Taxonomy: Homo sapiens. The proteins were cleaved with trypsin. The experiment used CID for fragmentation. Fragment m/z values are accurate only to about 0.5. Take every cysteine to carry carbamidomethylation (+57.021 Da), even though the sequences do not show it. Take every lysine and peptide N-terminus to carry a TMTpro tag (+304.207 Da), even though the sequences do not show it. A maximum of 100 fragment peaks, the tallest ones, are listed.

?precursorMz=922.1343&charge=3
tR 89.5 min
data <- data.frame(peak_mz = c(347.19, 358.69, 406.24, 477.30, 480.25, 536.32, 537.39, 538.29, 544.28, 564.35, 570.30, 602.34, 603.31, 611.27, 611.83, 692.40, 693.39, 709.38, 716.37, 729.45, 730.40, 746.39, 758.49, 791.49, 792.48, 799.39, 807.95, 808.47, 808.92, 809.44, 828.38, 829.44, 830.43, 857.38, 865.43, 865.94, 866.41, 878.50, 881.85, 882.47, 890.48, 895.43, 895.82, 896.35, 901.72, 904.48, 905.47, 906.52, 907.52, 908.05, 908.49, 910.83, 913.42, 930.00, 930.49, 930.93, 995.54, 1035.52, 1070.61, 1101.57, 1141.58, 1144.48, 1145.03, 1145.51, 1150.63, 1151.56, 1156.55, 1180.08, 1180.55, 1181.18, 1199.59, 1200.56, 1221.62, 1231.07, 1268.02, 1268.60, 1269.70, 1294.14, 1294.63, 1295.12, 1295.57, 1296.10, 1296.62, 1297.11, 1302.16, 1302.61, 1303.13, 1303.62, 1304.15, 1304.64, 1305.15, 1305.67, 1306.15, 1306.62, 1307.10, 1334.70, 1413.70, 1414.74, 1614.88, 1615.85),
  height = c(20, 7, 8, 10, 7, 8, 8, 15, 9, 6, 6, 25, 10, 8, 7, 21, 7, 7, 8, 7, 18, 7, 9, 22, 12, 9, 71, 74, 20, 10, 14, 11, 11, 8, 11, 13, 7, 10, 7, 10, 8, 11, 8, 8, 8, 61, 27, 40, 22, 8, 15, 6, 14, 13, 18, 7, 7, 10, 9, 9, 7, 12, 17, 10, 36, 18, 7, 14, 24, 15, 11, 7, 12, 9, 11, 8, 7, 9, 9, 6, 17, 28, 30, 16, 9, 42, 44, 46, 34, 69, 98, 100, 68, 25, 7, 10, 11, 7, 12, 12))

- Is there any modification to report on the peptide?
  The answer is no.

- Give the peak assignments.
  y_5^2+ (358.69), b_1 (406.24), b_2 (477.30), a_3 (536.32), y_8^2+ (544.28), b_3 (564.35), y_4-NH3 (570.30), b_5 (692.40), b_5 M+1 (693.39), y_5 (716.37), b_6 (791.49), b_6 M+1 (792.48), y_13^2+ (807.95), y_6-NH3 (828.38), y_14^2+ (865.94), a_7 (878.50), b_7 (906.52), b_7 M+1 (907.52), y_15^2+ (930.00), b_8 (1035.52), y_8-NH3 (1070.61), y_20^2+ or b_19-H2O^2+ (1144.48), b_9 (1150.63), b_9 M+1 (1151.56), y_21^2+ (1180.55), y_9-NH3 (1199.59), y_9-NH3 M+1 (1200.56), b_10 (1221.62), b_21^2+ (1296.10), b_11 (1334.70), y_13 (1614.88), y_13 M+1 (1615.85)

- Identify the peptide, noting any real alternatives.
  TASGAVDEDALTLEELEEQQRR
Match confidence: 99%
Also possible: n/a